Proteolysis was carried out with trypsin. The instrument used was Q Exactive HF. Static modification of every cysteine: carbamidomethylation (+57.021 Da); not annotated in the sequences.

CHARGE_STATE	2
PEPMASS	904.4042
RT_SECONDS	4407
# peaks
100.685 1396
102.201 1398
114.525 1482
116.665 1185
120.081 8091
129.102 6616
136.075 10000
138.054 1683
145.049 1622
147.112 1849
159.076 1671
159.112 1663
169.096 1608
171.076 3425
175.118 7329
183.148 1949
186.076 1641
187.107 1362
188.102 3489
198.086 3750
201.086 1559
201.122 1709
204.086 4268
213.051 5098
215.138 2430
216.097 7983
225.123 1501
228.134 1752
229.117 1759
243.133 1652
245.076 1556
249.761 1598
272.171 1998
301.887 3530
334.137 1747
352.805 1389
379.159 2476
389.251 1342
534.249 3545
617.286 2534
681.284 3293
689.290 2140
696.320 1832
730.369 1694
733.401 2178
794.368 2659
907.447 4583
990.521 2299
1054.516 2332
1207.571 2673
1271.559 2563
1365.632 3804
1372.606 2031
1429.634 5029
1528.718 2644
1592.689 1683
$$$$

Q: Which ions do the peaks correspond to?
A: 147.11 = y1; 534.25 = y5; 681.28 = y6; 794.37 = y7; 907.45 = y8; 1054.52 = y9; 1271.56 = y11; 1372.61 = y12; 1429.63 = y13; 1592.69 = y14; 216.10 = b2; 379.16 = b3; 129.10 = y1-18; 617.29 = y6-64; 730.37 = y7-64; 990.52 = y9-64; 1207.57 = y11-64; 1365.63 = y13-64; 198.09 = b2-18; 188.10 = a2; 159.08 = int. GT; 120.08 = imm(F); 136.08 = imm(Y)

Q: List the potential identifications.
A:
1. NTYGTGCFLLM[Oxidation]NTGDK	0.99

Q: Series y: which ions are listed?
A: y1, y5, y6, y7, y8, y9, y11, y12, y13 and y14.